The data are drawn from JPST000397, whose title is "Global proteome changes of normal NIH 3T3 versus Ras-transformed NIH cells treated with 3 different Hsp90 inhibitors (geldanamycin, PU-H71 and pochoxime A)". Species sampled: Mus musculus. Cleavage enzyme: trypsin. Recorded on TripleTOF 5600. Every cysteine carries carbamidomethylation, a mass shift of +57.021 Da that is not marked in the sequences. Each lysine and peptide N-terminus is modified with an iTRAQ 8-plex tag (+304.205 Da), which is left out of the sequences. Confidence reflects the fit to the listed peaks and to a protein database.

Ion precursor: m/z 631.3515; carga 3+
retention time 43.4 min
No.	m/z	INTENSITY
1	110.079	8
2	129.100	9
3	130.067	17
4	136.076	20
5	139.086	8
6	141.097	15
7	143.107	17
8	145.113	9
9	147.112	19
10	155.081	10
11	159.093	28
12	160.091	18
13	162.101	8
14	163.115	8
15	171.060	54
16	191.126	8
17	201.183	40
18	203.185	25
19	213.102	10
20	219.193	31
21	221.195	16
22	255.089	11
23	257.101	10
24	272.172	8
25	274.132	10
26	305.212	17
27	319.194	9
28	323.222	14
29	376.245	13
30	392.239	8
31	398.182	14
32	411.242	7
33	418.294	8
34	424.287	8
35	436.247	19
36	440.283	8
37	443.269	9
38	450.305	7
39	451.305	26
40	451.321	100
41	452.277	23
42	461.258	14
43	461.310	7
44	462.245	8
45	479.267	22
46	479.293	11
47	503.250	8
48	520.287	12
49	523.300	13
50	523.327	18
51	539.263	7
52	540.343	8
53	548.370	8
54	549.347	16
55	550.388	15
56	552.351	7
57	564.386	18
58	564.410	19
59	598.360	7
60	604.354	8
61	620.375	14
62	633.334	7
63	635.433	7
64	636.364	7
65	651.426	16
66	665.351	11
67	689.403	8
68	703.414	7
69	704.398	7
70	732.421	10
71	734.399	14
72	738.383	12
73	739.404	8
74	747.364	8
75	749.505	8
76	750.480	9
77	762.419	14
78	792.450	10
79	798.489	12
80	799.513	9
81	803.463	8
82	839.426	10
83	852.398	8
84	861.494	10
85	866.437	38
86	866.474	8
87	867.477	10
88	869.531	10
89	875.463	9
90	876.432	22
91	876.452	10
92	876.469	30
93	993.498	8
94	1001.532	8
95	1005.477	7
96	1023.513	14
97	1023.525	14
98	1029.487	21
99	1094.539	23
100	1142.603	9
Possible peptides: {"SSPWNFAFTVK": 0.99}
PTMs: only the fixed ones
Elemental formula: C76[13C]14H134N20[15N]2O22
Calculated mass: 1891.0453 Da
Error: -6.7 ppm
Explained intensity: 20%
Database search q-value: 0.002
Annotated peaks: y1 (451.32); immonium W (159.09); b7 (1094.54); whole tag (305.21); y3 (651.43); y2 (550.39); b2-H2O (461.26); b4 (762.42); b6 (1023.53); y4 (798.49); y5 (869.53); b5 (876.45); b1 (392.24)